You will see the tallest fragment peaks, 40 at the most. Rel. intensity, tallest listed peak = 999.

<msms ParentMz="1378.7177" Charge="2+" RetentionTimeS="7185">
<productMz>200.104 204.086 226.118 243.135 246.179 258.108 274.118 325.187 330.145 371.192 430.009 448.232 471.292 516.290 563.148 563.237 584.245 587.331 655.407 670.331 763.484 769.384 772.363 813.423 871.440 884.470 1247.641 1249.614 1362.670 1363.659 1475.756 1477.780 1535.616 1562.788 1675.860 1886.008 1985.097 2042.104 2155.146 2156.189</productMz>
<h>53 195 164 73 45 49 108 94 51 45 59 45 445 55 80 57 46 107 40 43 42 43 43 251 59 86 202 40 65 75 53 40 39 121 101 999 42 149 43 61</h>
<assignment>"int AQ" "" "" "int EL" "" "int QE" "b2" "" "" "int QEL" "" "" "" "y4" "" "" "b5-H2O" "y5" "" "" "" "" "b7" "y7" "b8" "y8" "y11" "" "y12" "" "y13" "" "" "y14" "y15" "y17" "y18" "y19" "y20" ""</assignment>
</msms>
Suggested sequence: SWAQELGVPILSIDYSLAPEAPFPR (confident)
Formula: C129H194N30O37; Monoisotopic mass: 2755.4221 Da; Precursor error: -0.5 ppm; Explained intensity: 62%; Bonds covered: 14 of 24; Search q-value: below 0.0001; Order not shown by the fragments: S1-W2, A3-E5, P9-I10, Y15-L17, P19-E20, P22-R25

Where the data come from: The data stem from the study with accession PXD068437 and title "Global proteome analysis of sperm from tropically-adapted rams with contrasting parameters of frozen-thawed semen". Source organism: Ovis aries. Experimental condition: strain: hair sheep. The proteins were cleaved with trypsin. Run on Q Exactive Plus.